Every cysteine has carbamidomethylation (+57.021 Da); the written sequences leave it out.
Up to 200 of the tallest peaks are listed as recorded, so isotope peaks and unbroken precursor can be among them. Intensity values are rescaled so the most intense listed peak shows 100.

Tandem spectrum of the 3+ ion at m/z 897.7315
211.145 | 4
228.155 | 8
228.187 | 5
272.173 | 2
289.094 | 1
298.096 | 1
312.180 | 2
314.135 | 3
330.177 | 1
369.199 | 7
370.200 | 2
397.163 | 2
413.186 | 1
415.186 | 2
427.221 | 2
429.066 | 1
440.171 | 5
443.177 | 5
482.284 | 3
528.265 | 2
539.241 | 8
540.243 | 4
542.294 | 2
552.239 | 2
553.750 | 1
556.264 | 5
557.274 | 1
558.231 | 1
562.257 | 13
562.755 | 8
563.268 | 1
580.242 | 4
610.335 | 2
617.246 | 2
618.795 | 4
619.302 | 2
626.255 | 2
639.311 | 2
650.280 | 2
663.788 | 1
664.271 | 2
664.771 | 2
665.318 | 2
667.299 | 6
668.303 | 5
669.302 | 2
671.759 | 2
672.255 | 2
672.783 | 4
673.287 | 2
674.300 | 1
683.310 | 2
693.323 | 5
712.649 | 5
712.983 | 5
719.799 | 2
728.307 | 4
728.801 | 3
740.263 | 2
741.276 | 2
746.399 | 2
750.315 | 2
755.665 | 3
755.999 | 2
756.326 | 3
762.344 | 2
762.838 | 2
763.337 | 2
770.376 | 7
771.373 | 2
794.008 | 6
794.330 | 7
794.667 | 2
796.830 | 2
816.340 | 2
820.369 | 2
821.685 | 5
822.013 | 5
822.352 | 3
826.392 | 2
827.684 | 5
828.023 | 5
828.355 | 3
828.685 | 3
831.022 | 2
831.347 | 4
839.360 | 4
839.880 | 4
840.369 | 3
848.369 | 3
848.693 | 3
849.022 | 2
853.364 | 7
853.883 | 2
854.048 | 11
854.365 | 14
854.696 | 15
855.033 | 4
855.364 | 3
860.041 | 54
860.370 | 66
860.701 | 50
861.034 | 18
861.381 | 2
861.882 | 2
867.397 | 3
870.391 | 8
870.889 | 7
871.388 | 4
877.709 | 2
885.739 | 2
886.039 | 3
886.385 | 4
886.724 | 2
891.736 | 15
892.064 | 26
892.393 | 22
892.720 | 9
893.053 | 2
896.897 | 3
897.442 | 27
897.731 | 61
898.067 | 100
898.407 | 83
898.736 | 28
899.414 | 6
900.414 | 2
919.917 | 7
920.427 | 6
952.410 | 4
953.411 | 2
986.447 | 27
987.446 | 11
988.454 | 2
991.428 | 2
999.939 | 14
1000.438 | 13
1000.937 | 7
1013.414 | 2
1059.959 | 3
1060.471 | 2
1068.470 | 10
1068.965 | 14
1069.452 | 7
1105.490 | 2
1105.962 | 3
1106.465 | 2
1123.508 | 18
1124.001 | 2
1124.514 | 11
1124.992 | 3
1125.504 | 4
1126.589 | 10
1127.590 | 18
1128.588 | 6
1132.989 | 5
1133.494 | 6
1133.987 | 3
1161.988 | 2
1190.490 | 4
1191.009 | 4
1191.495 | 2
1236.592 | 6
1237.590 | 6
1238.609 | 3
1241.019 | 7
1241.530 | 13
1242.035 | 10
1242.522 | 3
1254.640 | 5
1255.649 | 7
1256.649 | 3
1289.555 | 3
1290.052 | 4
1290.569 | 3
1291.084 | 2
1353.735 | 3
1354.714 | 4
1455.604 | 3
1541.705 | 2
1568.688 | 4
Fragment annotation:
312.180	y2 +HR
369.199	y3 +G
482.284	y4 +I
610.335	y5 +Q
770.376	y6 +C
986.447	y8 +SE
1123.508	y9 +H
562.257	y9++
1236.592	y10 +L
618.795	y10++
762.838	y12++ +CQ
870.391	y14++ +TN
919.917	y15++ +V
999.939	y16++ +C
1068.470	y17++ +H
1132.989	y18++ +E
794.008	y19+++ +D
1241.019	y20++ +T
827.684	y20+++
1289.555	y21++ +P
860.041	y21+++
211.145	b2 +IP
427.221	b4 +TD
556.264	b5 +E
693.323	b6 +H
853.364	b7 +C
952.410	b8 +V
664.271	b11++ +TNC
1455.604	b12 +Q
728.307	b12++
1568.688	b13 +L
1161.988	b19++
1190.490	b20++ +G
1105.490	y9-H2O
553.750	y9-NH3++
991.428	y16-NH3++
1059.959	y17-NH3++
719.799	b12-NH3++
528.265	a5
891.736	p-H2O+++
897.731	p+++
289.094	int(CQ)
298.096	int(HC)
314.135	int(PTD)
397.163	int(HCV)
443.177	int(PTDE)
539.241	int(CQLH)
740.263	int(PTDEHC)
370.200	y3 13C
540.243	int(CQLH) 13C
562.755	y9++ 13C
619.302	y10++ 13C
664.771	b11++ 13C
763.337	y12++ 13C
771.373	y6 13C
828.023	y20+++ 13C
828.355	y20+++ 13C2
828.685	y20+++ 13C3
860.370	y21+++ 13C
860.701	y21+++ 13C2
861.034	y21+++ 13C3
870.889	y14++ 13C
871.388	y14++ 13C2
892.064	p-H2O+++ 13C
892.393	p-H2O+++ 13C2
892.720	p-H2O+++ 13C3
898.067	p+++ 13C
898.407	p+++ 13C2
898.736	p+++ 13C3
953.411	b8 13C
987.446	y8 13C
988.454	y8 13C2
1000.438	y16++ 13C
1000.937	y16++ 13C2
1068.965	y17++ 13C
1124.514	y9 13C
1133.494	y18++ 13C
1133.987	y18++ 13C2
1237.590	y10 13C
1241.530	y20++ 13C
1242.035	y20++ 13C2
1290.052	y21++ 13C
ID: IPTDEHCVTNCQLHSECQIGHR, probability 99%
Molecular formula: C108H171N37O38S3; Mass error: -0.8 ppm; Backbone bonds with an ion: 18 of 21; Neutral mass: 2690.173 Da; Residues the ladder does not order: T9-N10, S15-E16, H21-R22

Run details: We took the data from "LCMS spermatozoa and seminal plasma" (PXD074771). In terms of species, the sample is from Equus caballus. Sample details: material: spermatozoa (semen pellet). The enzyme used for digestion was trypsin. Note that the data were acquired on Q Exactive HF with HCD fragmentation.